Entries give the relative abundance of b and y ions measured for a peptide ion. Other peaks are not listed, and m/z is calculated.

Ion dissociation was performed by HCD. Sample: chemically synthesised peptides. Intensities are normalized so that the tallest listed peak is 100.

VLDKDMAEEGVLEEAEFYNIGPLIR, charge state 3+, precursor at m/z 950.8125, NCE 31
175.119,27(y1) 213.160,13(b2) 288.203,7(y2) 498.340,59(y4)
555.361,100(y5) 594.284,13(b11^2) 668.445,24(y6) 702.349,10(b6)
773.386,17(b7) 782.488,41(y7) 902.429,18(b8) 945.552,48(y8)
1031.471,10(b9) 1088.493,19(b10) 1092.620,42(y9) 1187.561,32(b11)
1221.663,30(y10) 1292.700,19(y11) 1421.742,12(y12) 1550.785,14(y13)

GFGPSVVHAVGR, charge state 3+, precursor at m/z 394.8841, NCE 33
175.119,38(y1) 205.097,29(b2) 232.140,20(y2) 262.119,3(b3)
270.156,46(y5^2) 319.690,16(y6^2) 331.209,21(y3) 369.224,9(y7^2)
402.246,67(y4) 412.741,25(y8^2) 461.267,14(y9^2) 489.778,17(y10^2)
539.305,100(y5) 563.312,2(y11^2) 638.373,76(y6) 824.474,39(y8)

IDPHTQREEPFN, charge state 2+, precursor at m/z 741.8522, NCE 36
133.061,17(y1) 229.118,5(b2) 280.129,15(y2) 377.182,38(y3)
579.270,21(y9^2) 627.797,24(y10^2) 791.368,9(y6) 919.427,24(y7)
1020.474,100(y8) 1106.522,7(b9) 1157.533,21(y9) 1254.586,12(y10)

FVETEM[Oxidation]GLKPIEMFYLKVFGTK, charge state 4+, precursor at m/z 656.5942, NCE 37
147.113,73(y1) 247.144,83(b2) 248.160,16(y2) 305.182,45(y3)
452.250,88(y4) 478.284,23(y8^2) 551.319,98(y5) 551.818,26(y9^2)
617.339,16(y10^2) 679.414,92(y6) 681.860,16(y11^2) 738.402,22(y12^2)
786.928,44(y13^2) 792.498,74(y7) 850.976,20(y14^2) 955.561,100(y8)
1102.630,56(y9) 1124.591,15(y19^2) 1233.670,20(y10) 1362.713,15(y11)
1475.797,15(y12) 1572.849,36(y13)

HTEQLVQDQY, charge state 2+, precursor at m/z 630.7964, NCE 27
182.081,18(y1) 239.114,8(b2) 305.153,4(b5^2) 310.140,9(y2)
354.687,13(b6^2) 418.717,4(b7^2) 425.167,6(y3) 476.230,9(b8^2)
496.215,24(b4) 553.225,11(y4) 609.299,66(b5) 652.294,3(y5)
708.367,100(b6) 836.426,38(b7) 951.453,25(b8) 1079.512,15(b9)

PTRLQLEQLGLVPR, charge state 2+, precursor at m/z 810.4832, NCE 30
175.119,34(y1) 199.108,8(b2) 272.172,100(y2) 355.209,51(b3)
371.240,21(y3) 468.293,7(b4) 483.772,14(b8^2) 540.314,14(b9^2)
541.346,25(y5) 568.825,40(b10^2) 596.352,6(b5) 625.367,34(b11^2)
654.430,17(y6) 709.436,7(b6) 711.433,16(y12^2) 782.488,80(y7)
838.478,54(b7) 911.531,37(y8) 966.537,7(b8) 1024.615,42(y9)
1136.642,20(b10) 1152.674,46(y10) 1249.726,29(b11) 1265.758,46(y11)
1348.795,67(b12)

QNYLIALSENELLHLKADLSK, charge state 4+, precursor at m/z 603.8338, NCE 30
147.113,9(y1) 234.145,10(y2) 243.109,20(b2) 347.229,8(y3)
456.269,6(y8^2) 512.811,5(y9^2) 519.256,30(b4) 532.958,7(y14^3)
533.293,17(y5) 569.353,12(y10^2) 632.340,17(b5) 633.874,6(y11^2)
661.388,8(y6) 690.896,43(y12^2) 703.377,23(b6) 755.417,36(y13^2)
774.472,7(y7) 798.933,100(y14^2) 816.461,4(b7) 855.475,23(y15^2)
890.994,26(y16^2) 911.531,10(y8) 947.536,8(y17^2) 1024.615,5(y9)

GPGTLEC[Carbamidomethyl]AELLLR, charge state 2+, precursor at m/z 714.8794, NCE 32
155.081,19(b2) 175.119,13(y1) 212.103,15(b3) 288.203,8(y2)
313.151,17(b4) 401.287,10(y3) 426.235,6(b5) 437.744,1(y7^2)
514.371,15(y4) 555.277,3(b6) 558.808,1(y9^2) 643.414,13(y5)
686.369,19(y12^2) 714.451,26(y6) 786.345,1(b8) 874.482,72(y7)
915.388,1(b9) 1003.524,100(y8) 1028.472,1(b10) 1116.608,67(y9)
1141.556,1(b11) 1217.656,15(y10) 1254.640,1(b12) 1274.677,35(y11)

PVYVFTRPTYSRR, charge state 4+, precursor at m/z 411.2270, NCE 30
175.119,43(y1) 197.128,18(b2) 209.630,1(y3^2) 260.477,1(y6^3)
331.220,1(y2) 346.193,4(y8^3) 360.192,4(b3) 390.212,9(y6^2)
395.216,8(y9^3) 418.252,1(y3) 428.239,28(y10^3) 432.242,1(b7^2)
459.260,2(b4) 468.262,5(y7^2) 482.593,100(y11^3) 515.616,25(y12^3)
518.786,14(y8^2) 531.293,1(b9^2) 592.320,85(y9^2) 606.329,1(b5)
641.854,60(y10^2) 723.386,20(y11^2) 779.416,2(y6)